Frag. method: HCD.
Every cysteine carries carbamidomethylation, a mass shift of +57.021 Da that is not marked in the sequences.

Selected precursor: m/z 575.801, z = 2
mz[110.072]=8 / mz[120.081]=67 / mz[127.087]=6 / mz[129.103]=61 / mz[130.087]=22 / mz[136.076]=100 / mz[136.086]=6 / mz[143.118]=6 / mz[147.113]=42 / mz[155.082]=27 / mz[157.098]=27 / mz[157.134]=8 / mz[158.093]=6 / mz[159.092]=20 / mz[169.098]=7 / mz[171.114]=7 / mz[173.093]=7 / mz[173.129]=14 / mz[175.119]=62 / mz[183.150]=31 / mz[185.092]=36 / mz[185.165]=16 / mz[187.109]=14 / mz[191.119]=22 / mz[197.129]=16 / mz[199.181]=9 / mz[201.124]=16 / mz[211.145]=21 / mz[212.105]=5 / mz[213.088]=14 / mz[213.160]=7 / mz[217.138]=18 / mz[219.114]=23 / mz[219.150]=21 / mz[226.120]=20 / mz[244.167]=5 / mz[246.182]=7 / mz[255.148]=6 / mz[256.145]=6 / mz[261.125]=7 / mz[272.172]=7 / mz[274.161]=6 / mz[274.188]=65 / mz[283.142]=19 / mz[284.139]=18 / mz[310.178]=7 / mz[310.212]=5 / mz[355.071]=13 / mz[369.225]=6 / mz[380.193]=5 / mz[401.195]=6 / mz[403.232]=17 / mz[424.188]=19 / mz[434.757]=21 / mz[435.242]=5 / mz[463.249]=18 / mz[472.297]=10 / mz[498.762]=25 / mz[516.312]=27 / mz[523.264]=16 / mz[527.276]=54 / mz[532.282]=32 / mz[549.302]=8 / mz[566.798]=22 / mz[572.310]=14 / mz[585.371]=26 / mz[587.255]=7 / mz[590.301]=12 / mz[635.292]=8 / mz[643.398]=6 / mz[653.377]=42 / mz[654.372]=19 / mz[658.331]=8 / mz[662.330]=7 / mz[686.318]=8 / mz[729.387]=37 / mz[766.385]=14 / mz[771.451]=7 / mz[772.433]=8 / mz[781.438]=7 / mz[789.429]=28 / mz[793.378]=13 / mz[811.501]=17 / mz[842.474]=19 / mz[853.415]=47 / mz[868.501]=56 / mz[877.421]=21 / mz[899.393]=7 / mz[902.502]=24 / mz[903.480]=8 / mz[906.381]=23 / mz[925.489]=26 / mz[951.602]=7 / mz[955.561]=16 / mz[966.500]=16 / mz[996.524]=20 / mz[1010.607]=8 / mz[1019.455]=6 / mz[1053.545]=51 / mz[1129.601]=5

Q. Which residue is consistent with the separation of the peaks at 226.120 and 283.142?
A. That is a gap of 57.022, so it matches glycine (G) (residue mass 57.021).

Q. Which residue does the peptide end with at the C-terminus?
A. That is arginine (R).

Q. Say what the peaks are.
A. {"y1 +R": 175.119, "y2 +V": 274.188, "y3 +E": 403.232, "y4 +L": 516.312, "y5 +H": 653.377, "y6 +Q": 781.438, "y8 +GS": 925.489, "y8^2+": 463.249, "y9 +A": 996.524, "y9^2+": 498.762, "y10 +G": 1053.545, "y10^2+": 527.276, "b2 +PG": 155.082, "b3 +A": 226.120, "b4 +G": 283.142, "b7 +SQH": 635.292, "b9 +LE": 877.421, "y1-17": 158.093, "a2": 127.087, "a4": 255.148, "parent-18^2+": 566.798, "internal HLE": 380.193, "immonium H": 110.072}

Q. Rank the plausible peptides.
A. PGAGSQHLEVR (0.99)

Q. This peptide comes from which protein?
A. DNA replication licensing factor MCM6 (MCM6, Q14566), residues 9 to 19.

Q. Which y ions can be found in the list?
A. y1, y2, y3, y4, y5, y6, y8, y9 and y10.

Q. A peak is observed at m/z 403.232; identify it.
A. m/z 403.232 is assigned as y3, that is, the last 3 residues (EVR), charge 1+.